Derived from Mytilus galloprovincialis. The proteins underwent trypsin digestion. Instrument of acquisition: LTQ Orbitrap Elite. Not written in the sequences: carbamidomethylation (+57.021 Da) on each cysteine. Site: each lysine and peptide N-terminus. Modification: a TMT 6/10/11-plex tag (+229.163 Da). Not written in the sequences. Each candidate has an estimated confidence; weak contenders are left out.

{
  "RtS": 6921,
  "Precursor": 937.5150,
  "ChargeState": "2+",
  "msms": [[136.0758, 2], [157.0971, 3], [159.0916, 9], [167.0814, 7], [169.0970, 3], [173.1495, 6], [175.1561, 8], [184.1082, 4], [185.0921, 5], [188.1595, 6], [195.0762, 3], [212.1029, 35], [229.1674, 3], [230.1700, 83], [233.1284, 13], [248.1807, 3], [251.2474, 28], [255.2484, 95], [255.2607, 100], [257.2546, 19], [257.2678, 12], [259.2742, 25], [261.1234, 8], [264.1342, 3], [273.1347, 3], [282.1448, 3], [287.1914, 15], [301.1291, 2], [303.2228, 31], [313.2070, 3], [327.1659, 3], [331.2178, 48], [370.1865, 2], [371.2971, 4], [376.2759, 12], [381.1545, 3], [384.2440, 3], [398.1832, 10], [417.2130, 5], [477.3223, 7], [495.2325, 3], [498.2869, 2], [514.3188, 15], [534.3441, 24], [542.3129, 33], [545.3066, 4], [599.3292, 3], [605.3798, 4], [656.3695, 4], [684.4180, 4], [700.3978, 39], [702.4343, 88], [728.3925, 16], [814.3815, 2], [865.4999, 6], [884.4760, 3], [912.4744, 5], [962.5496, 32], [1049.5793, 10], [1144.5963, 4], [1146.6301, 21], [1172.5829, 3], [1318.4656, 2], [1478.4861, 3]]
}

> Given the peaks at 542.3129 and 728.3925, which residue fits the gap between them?
The residue mass of tryptophan (W) is 186.0793, which matches the gap of 186.0796.

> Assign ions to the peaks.
376.2759: y1+ +K | 477.3223: y2+ +T | 534.3441: y3+ +G | 605.3798: y4+ +A | 702.4343: y5+ +P | 865.4999: y6+ +Y | 962.5496: y7+ +P | 1049.5793: y8+ +S | 1146.6301: y9+ +P | 331.2178: b1+ +T | 542.3129: b3+ +PN | 728.3925: b4+ +W | 912.4744: b6+ +PS | 1172.5829: b8+ +PY | 684.4180: y5-H2O+ | 303.2228: a1+ | 514.3188: a3+ | 700.3978: a4+ | 884.4760: a6+ | 1144.5963: a8+ | 264.1342: PSP-H2O internal | 282.1448: PSP internal | 327.1659: PAGT internal | 398.1832: PNW internal | 495.2325: PNWP internal | 136.0758: immonium Y | 159.0916: immonium W | 230.1700: cleaved tag

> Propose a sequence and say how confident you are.
TPNWPSPYPAGTK (99%)

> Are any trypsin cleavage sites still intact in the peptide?
Missed sites: 0.